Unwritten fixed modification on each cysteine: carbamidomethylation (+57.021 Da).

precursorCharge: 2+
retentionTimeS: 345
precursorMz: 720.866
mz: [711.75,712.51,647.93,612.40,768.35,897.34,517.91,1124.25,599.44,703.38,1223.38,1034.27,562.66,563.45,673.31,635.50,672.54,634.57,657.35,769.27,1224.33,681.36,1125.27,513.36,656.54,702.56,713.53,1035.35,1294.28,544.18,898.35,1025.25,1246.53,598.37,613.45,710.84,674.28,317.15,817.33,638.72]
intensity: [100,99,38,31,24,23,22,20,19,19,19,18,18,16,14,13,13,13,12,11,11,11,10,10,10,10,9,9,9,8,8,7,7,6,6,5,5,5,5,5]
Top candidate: ATAYHESGHAVVAK
Estimated probability: 99%
Mods: none
Elemental formula: C63H97N19O20
Monoisotopic mass: 1439.7157 Da
Intensity explained: 68%
Observed mass: 1439.717 Da
Residues the ladder does not order: A1-T2, H9-A10
Peaks accounted for:
317.15,y3
513.36,b10++
517.91,y10++
544.18,b5
562.66,b11++
599.44,y11++
612.40,b12++
634.57,y12++
638.72,b13-H2O++
647.93,b13++
673.31,b6
674.28,b6 isotope
681.36,y7
711.75,precursor-H2O++
768.35,y8
769.27,y8 isotope
817.33,b8
897.34,y9
898.35,y9 isotope
1025.25,b10
1034.27,y10
1035.35,y10 isotope
1124.25,b11
1125.27,b11 isotope
1223.38,b12
1224.33,b12 isotope
1294.28,b13

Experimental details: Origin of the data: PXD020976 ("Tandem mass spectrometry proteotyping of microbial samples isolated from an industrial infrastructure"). For digestion, trypsin was used. MS/MS acquired on LTQ Orbitrap. Fragment tolerance: 0.5 m/z.